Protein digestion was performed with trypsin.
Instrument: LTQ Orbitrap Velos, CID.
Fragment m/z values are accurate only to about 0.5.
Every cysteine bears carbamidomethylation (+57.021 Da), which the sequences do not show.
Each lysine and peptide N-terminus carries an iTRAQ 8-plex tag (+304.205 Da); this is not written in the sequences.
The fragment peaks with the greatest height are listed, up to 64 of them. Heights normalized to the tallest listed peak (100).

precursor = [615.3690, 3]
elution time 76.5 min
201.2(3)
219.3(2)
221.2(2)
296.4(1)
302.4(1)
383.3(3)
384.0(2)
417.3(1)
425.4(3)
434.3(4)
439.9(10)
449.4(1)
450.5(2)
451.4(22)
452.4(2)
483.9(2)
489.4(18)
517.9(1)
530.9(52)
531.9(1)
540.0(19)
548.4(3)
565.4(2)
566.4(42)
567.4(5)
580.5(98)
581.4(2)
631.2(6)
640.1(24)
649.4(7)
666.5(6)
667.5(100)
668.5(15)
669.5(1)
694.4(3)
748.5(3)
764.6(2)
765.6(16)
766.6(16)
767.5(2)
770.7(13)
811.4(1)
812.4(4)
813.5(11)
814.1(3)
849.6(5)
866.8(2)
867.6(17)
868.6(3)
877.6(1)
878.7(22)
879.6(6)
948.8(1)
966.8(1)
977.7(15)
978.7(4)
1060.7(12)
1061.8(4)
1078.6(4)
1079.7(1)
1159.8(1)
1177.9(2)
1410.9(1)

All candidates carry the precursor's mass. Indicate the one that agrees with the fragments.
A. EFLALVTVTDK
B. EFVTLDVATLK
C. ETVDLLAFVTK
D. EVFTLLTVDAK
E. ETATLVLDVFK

Answer: A

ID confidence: confident
Annotation: {"y5-H2O++": 425.4, "b5++": 439.9, "y1": 451.4, "y1 iso1": 452.4, "b6++": 489.4, "b7-H2O++": 530.9, "b7++": 540.0, "y2-H2O": 548.4, "y2": 566.4, "y2 iso1": 567.4, "b8-H2O++": 580.5, "b9-H2O++": 631.2, "b9++": 640.1, "y3-H2O": 649.4, "a3": 666.5, "y3": 667.5, "y3 iso1": 668.5, "b3": 694.4, "b4": 765.6, "y4": 766.6, "y4 iso1": 767.5, "y5-H2O": 849.6, "y5": 867.6, "y5 iso1": 868.6, "b5": 878.7, "b5 iso1": 879.6, "b6": 977.7, "b6 iso1": 978.7, "b7-H2O": 1060.7, "b8": 1177.9, "y10": 1410.9}